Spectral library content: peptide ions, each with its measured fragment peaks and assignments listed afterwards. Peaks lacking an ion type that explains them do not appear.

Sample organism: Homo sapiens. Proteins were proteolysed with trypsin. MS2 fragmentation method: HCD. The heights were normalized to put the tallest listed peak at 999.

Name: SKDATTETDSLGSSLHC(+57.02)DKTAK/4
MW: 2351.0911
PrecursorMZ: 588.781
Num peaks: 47
102.055 244 immonium E
110.071 105 immonium H
129.102 588 y(1)-H2O
130.086 93 y(1)-NH3
147.112 191 y(1)
159.076 55 DA-CO internal
185.092 57 TT-H2O internal
187.072 56 DA internal
201.123 110 y(2)-NH3
203.103 79 TT internal
213.087 67 TE-H2O internal
216.134 124 b(2)
217.082 143 TD internal
218.149 128 y(2)
231.097 86 TE internal
293.646 55 b(6)-H2O^2+
304.114 54 TDS internal
319.198 90 y(3)
402.200 57 b(4)
430.209 114 y(7)^2+
447.291 94 y(4)
485.233 85 b(5)-H2O
503.246 103 b(5)
530.268 56 y(9)^2+
564.769 83 y(10)-H2O^2+
573.780 127 y(10)^2+
586.282 106 b(6)-H2O
593.286 183 y(11)-H2O^2+
602.292 999 y(11)^2+
658.834 269 y(12)^2+
693.349 50 y(13)-H2O^2+
702.351 369 y(13)^2+
715.327 64 b(7)-H2O
722.352 126 y(6)
733.336 132 b(7)
750.860 62 y(14)-H2O^2+
759.864 207 y(14)^2+
801.389 76 y(15)-H2O^2+
801.879 82 y(15)-NH3^2+
810.388 150 y(15)^2+
859.409 196 y(7)
865.899 61 y(16)-H2O^2+
949.416 83 b(9)
1018.429 76 b(10)-H2O
1036.443 54 b(10)
1059.517 48 y(9)
1203.584 94 y(11)
Confidence: almost certain